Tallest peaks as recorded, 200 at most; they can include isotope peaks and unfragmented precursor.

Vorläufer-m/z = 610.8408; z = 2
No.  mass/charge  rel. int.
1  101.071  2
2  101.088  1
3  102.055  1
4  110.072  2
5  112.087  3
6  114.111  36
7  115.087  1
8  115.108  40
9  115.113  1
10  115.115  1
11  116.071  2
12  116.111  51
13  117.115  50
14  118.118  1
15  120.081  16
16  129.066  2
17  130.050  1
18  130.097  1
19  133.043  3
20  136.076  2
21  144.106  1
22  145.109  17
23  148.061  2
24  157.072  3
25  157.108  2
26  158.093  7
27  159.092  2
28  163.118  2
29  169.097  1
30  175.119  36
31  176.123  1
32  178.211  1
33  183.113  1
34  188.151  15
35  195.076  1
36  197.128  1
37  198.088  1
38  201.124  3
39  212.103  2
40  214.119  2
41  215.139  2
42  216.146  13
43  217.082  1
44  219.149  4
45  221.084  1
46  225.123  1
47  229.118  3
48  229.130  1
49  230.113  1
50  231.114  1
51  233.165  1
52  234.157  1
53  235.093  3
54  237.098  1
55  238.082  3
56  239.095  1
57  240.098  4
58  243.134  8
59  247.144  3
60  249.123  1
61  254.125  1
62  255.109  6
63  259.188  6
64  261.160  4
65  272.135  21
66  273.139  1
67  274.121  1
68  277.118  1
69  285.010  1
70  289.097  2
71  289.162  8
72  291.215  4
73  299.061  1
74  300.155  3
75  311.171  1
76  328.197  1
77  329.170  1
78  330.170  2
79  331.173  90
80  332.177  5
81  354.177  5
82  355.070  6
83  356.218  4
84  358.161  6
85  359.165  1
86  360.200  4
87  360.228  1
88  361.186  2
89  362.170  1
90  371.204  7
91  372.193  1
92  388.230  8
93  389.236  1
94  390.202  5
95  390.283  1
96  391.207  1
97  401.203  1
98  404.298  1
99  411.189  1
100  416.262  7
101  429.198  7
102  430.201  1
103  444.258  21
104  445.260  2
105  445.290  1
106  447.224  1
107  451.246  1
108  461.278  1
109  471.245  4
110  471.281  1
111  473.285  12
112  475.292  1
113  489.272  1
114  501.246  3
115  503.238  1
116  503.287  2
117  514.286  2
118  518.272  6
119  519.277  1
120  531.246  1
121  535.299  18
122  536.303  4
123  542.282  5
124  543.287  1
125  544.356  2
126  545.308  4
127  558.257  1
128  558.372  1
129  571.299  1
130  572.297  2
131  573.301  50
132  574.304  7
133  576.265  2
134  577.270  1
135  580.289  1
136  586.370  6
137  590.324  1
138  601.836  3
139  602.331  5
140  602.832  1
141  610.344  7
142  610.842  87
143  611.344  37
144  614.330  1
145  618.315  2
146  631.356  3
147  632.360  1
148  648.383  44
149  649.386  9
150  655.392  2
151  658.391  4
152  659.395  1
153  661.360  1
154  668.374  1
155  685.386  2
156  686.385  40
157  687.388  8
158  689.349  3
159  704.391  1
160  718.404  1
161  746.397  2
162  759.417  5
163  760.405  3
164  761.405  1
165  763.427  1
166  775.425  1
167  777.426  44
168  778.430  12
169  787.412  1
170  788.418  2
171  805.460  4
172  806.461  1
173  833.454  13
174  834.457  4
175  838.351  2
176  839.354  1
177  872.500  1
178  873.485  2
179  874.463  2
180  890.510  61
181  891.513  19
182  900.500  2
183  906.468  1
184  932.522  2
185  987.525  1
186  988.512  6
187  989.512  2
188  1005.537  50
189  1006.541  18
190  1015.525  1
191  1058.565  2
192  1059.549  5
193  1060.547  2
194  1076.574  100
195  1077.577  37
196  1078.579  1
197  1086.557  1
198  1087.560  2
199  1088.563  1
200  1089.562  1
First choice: [iTRAQ4plex]-ADIELFVNR (high)
Mass error: -1.0 ppm
Order not shown by the fragments: none
Matched peaks: 102.055 imm(E) | 112.087 imm(R-17) | 114.111 reporter ion | 115.108 reporter ion | 115.113 reporter ion | 115.115 reporter ion | 116.111 reporter ion | 117.115 reporter ion | 118.118 reporter ion M+1 | 120.081 imm(F) | 145.109 whole tag | 157.108 y1-18 | 158.093 y1-17 | 175.119 y1 | 176.123 y1 M+1 | 188.151 a1 | 201.124 int(DI-28) | 214.119 int(VN) | 215.139 int(IE-28) | 216.146 b1 | 219.149 int(FV-28) | 225.123 int(IE-18) | 229.118 int(DI) | 233.165 int(LF-28) | 243.134 int(IE) | 247.144 int(FV) | 261.160 int(LF) | 272.135 y2-17 | 273.139 y2-17 M+1 | 289.162 y2 | 331.173 b2 | 332.177 b2 M+1 | 356.218 int(IEL) | 358.161 int(DIE) | 359.165 int(DIE) M+1 | 360.228 int(LFV) | 361.186 int(FVN) | 371.204 y3-17 | 372.193 int(ELF-18) | 388.230 y3 | 389.236 y3 M+1 | 390.202 int(ELF) | 391.207 int(ELF) M+1 | 416.262 a3 | 444.258 b3 | 445.260 b3 M+1 | 471.245 int(DIEL) | 489.272 int(ELFV) | 503.287 int(IELF) | 518.272 y4-17 | 519.277 y4-17 M+1 | 535.299 y4 | 536.303 y4 M+1 | 545.308 a4 | 573.301 b4 | 574.304 b4 M+1 | 601.836 prec-18^2+ | 602.331 prec-17^2+ | 602.832 prec-17^2+ M+1 | 610.842 prec^2+ | 611.344 prec^2+ M+1 | 631.356 y5-17 | 632.360 y5-17 M+1 | 648.383 y5 | 649.386 y5 M+1 | 658.391 a5 | 659.395 a5 M+1 | 668.374 b5-18 | 686.385 b5 | 687.388 b5 M+1 | 759.417 y6-18 | 760.405 y6-17 | 761.405 y6-17 M+1 | 777.426 y6 | 778.430 y6 M+1 | 805.460 a6 | 806.461 a6 M+1 | 833.454 b6 | 834.457 b6 M+1 | 872.500 y7-18 | 873.485 y7-17 | 890.510 y7 | 891.513 y7 M+1 | 932.522 b7 | 987.525 y8-18 | 988.512 y8-17 | 989.512 y8-17 M+1 | 1005.537 y8 | 1006.541 y8 M+1

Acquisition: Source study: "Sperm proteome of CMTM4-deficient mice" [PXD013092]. The sample comes from Mus musculus. Experimental condition: material: sperm; itraq mix: Cmtm4 knockout and wild type. The proteins underwent trypsin digestion. The spectra were recorded on Q Exactive.